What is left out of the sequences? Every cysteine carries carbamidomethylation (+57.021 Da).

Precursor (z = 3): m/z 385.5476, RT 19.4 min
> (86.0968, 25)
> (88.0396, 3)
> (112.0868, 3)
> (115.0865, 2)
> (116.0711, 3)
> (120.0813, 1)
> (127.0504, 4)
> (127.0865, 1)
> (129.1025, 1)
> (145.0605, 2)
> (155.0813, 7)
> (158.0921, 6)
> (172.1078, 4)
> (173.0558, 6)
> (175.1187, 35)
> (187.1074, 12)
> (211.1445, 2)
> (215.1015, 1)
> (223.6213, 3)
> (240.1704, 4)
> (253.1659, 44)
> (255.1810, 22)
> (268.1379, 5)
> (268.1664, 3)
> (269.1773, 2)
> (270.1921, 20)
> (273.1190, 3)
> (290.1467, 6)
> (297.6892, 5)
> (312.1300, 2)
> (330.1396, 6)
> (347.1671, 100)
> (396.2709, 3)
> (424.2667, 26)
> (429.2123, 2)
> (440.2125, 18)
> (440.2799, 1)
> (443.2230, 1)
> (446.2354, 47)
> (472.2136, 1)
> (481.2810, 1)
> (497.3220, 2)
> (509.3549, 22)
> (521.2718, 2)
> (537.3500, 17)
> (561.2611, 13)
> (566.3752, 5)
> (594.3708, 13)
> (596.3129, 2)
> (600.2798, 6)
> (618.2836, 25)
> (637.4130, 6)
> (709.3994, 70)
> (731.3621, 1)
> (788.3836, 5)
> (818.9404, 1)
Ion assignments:
175.1187,y1
290.1467,y2
347.1671,y3
446.2354,y4
223.6213,y4^2+
561.2611,y5
618.2836,y6
731.3621,y7
788.3836,y8
443.2230,y9^2+
521.2718,y10^2+
270.1921,b2
424.2667,b4
537.3500,b5
269.1773,b5^2+
594.3708,b6
297.6892,b6^2+
709.3994,b7
158.0921,y1-NH3
273.1190,y2-NH3
330.1396,y3-NH3
429.2123,y4-NH3
253.1659,b2-NH3
127.0865,b2-NH3^2+
396.2709,a4
509.3549,a5
566.3752,a6
145.0605,internal-GD-CO
155.0813,internal-PG
173.0558,internal-GD
187.1074,internal-DV-CO
215.1015,internal-DV
268.1664,internal-PGL
440.2125,internal-PGLGD
86.0968,imm(L/I)
88.0396,imm(D)
112.0868,imm(R-NH3)
Candidate sequences:
  LRPGLGDVGDR | 99%
Modified residues: none | Error: +0.5 ppm | Intensity explained: 89% | Backbone bonds with an ion: 10 of 10 | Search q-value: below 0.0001 | Species: Sordaria macrospora | Residues the ladder does not order: none

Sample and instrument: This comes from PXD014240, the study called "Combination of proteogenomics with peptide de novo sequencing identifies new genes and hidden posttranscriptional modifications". The sample material stems from Sordaria macrospora. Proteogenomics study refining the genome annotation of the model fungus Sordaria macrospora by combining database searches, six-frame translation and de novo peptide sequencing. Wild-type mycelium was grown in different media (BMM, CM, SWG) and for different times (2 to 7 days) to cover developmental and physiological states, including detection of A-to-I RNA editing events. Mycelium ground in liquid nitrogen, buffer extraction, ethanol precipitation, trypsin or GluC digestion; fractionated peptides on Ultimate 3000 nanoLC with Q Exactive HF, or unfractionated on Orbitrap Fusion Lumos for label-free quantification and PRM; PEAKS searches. The sample was digested using trypsin.